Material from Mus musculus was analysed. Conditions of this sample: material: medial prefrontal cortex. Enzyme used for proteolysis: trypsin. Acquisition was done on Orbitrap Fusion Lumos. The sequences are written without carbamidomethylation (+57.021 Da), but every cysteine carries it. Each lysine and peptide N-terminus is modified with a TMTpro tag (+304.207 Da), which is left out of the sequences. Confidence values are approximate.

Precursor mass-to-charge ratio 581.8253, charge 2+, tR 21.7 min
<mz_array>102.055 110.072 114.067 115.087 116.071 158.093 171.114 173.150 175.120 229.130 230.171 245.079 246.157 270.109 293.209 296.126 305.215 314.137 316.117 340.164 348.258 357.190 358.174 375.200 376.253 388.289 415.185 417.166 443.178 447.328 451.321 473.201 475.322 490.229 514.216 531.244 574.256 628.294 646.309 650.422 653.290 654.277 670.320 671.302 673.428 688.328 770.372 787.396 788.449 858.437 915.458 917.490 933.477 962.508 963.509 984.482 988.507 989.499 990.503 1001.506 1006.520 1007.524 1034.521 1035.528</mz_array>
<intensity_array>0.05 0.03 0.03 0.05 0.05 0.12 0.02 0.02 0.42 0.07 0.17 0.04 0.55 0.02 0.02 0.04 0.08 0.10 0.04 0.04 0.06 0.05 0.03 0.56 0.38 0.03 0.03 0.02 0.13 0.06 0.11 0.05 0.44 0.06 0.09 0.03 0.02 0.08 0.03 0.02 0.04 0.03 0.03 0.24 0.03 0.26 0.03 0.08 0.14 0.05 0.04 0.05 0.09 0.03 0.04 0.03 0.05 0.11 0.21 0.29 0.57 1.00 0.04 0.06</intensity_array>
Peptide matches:
#1 AVPTDEAR (99%)
Mods: only the fixed ones
Chemical formula: C43[13C]7H84N12[15N]2O17
Calculated mass: 1161.6314 Da
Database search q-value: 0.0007
What each peak is:
imm E	102.055
y1-NH3	158.093
y1	175.120
y2-NH3	229.130
int(DE)	245.079
y2	246.157
int(PTD-H2O)	296.126
whole tag	305.215
int(PTD)	314.137
int(DEA)	316.117
a1	348.258
y3-H2O	357.190
y3-NH3	358.174
y3	375.200
b1	376.253
int(TDEA)	417.166
int(PTDE)	443.178
a2	447.328
y4-NH3	473.201
b2	475.322
y4	490.229
int(PTDEA)	514.216
y6-H2O	670.320
y6-NH3	671.302
b4	673.428
y6	688.328
y7-NH3	770.372
y7	787.396
b5	788.449
b6	917.490